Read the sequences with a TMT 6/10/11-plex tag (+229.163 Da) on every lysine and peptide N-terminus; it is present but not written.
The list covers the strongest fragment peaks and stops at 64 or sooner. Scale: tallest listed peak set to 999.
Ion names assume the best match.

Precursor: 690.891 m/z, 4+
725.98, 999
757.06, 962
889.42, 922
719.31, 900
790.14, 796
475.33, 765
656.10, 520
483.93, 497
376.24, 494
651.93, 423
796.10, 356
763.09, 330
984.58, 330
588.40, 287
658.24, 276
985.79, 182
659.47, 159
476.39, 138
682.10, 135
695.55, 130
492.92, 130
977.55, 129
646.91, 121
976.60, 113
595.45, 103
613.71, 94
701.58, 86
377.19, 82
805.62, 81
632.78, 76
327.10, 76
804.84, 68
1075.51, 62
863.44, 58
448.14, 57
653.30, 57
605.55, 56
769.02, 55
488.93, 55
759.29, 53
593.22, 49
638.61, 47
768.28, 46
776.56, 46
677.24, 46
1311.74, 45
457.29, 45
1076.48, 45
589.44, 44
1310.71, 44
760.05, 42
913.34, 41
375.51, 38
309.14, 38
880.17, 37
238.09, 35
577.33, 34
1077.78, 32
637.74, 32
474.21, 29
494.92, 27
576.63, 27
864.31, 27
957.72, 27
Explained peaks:
ion	m/z
y1 +K	376.24
y2 +V	475.33
y3 +I	588.40
y4 +A	659.47
y10²⁺	613.71
y13²⁺ +PGA	725.98
y14²⁺ +T	776.56
y17²⁺ +PAG	889.42
b5	658.24
b9	984.58
b9²⁺	492.92
b13	1310.71
b13²⁺	656.10
b20²⁺	957.72
b13-H2O²⁺	646.91
b14-H2O²⁺	695.55
y1+i	377.19
y2+i	476.39
y3+i	589.44
b13+i	1311.74
Best match: AATGQPGTAPAGTPGAPPLAGMAIVK - 99%
Modifications: only the fixed ones
Elemental formula: C117[13C]8H208N30[15N]2O35S
Residues the ladder does not order: A1-Q5, P6-A9, P10-G12, P14-A16, P17-A20, G21-M22

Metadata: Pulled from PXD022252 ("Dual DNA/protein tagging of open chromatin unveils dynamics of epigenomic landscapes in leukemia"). The biological source of the sample is Homo sapiens. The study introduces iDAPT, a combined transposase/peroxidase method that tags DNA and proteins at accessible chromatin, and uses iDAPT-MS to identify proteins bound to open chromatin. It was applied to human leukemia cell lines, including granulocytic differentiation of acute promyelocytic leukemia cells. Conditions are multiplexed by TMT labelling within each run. Sample conditions: material: nuclear lysate; extract: streptavidin enrichment of biotin-tagged chromatin proteins. Enzyme used for proteolysis: trypsin. Fragment spectra were generated by CID and measured on LTQ Orbitrap. Fragment masses are of low resolution, good to about 0.5 m/z.